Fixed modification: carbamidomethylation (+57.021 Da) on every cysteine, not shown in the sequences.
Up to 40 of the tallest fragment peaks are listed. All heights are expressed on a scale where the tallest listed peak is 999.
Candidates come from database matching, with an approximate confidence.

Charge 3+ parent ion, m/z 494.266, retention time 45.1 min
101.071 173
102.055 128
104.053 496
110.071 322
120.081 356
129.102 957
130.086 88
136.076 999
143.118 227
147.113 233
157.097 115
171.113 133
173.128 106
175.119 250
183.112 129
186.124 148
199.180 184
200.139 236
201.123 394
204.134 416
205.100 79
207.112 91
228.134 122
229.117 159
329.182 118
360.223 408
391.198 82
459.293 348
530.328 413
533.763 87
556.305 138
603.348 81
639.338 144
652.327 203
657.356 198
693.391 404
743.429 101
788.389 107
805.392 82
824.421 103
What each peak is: y1 +K (147.113); y2 +G (204.134); y4 +GV (360.223); y5 +V (459.293); y6 +A (530.328); y7 +Y (693.391); y8 +M (824.421); b2 +AK (200.139); b6 (556.305); b7 +T (657.356); b7++ (329.182); b8 +M (788.389); b13++ (639.338); y1-H2O (129.102); y1-NH3 (130.086); y2-H2O (186.124); b2-NH3 (183.112); internal-GI-CO (143.118); internal-VG (157.097); internal-GI (171.113); internal-AVG (228.134); internal-YAVG (391.198); immonium M (104.053); immonium Y (136.076)
Match: AKAN[Deamidated]GITMYAVGVGK (prob. 0.99)
Modifications: deamidation on N4; Formula: C65H109N17O20S; Calculated monoisotopic mass: 1479.7756 Da; Cleavages seen: 9 of 14; Species: Homo sapiens; Measured neutral mass: 1479.776 Da; Order not shown by the fragments: A1-K2, A3-I6, G12-V13

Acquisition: Organism of origin: Homo sapiens. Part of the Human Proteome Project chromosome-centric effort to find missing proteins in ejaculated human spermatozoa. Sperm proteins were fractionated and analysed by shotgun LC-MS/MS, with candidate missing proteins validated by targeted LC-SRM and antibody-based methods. The sample: material: ejaculated spermatozoa. The protein sample was treated with trypsin for digestion. Frag. method: HCD.